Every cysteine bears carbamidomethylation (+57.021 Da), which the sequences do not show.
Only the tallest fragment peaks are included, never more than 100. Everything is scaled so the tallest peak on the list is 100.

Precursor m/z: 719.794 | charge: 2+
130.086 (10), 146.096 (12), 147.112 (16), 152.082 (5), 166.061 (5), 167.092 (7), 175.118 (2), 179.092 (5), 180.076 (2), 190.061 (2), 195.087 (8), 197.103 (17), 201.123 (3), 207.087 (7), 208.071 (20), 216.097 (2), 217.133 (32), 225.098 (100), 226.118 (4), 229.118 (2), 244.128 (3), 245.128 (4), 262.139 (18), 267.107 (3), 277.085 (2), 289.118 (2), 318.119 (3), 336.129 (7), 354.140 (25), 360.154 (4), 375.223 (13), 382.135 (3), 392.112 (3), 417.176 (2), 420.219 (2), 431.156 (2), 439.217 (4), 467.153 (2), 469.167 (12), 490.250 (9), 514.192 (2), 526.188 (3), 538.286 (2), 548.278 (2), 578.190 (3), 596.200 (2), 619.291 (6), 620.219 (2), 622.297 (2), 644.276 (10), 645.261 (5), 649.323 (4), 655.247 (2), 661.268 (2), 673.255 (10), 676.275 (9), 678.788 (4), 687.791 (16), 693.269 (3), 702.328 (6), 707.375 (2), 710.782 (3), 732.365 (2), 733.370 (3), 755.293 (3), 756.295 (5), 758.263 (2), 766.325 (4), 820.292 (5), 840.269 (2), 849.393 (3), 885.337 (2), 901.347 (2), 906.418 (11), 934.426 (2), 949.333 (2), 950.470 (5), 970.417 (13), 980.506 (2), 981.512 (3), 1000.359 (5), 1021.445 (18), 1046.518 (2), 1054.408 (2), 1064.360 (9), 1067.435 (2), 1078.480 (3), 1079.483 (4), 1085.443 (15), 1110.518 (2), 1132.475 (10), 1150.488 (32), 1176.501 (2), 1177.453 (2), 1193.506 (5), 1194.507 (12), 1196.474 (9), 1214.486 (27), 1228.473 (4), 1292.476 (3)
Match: SHEN[+0.9840]GFM[+15.9949]EDLDK - high
Modified residues: deamidation on N4 and oxidation on M7 | Calculated mass: 1437.5718 Da | Matched intensity: 68% | Backbone bonds with an ion: 11 of 11 | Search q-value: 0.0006 | From protein: Glutamate receptor ionotropic, NMDA 1 (Grin1, P35438) | Residues: 779-790 | Organism: Mus musculus | Measured neutral mass: 1437.573 Da
Annotation:
147.11  y1
262.14  y2
375.22  y3
490.25  y4
619.29  y5
766.33  y6
970.42  y8
1085.44  y9
1214.49  y10
676.28  y11²⁺
225.10  b2
354.14  b3
469.17  b4
526.19  b5
673.26  b6
820.29  b7
949.33  b8
1064.36  b9
1177.45  b10
1292.48  b11
130.09  y1-NH3
244.13  y2-H2O
702.33  y6-CH4SO
849.39  y7-CH4SO
906.42  y8-CH4SO
1021.45  y9-CH4SO
1067.44  y9-H2O
1150.49  y10-CH4SO
1196.47  y10-H2O
644.28  y11-CH4SO²⁺
207.09  b2-H2O
336.13  b3-H2O
655.25  b6-H2O
756.30  b7-CH4SO
885.34  b8-CH4SO
1000.36  b9-CH4SO
1228.47  b11-CH4SO
197.10  a2
645.26  a6
687.79  prec-CH4SO²⁺
710.78  prec-H2O²⁺
201.12  DL-CO internal
229.12  DL internal
267.11  HE internal
277.09  M[+15.9949]E internal
382.14  HEN[+0.9840] internal
392.11  M[+15.9949]ED internal

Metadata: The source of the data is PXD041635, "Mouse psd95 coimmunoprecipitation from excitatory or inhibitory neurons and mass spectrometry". Sample: Mus musculus. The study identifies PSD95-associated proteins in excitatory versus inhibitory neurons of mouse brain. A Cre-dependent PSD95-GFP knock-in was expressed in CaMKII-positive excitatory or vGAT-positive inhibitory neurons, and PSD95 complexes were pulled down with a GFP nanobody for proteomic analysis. Experimental condition: genotype: PSD95-GFP knock-in, Cre in CaMKII excitatory neurons; neuron type: excitatory; extract: GFP nanobody pull-down of PSD95 complexes. Proteolysis was carried out with trypsin. Fragmentation: HCD; instrument: LTQ.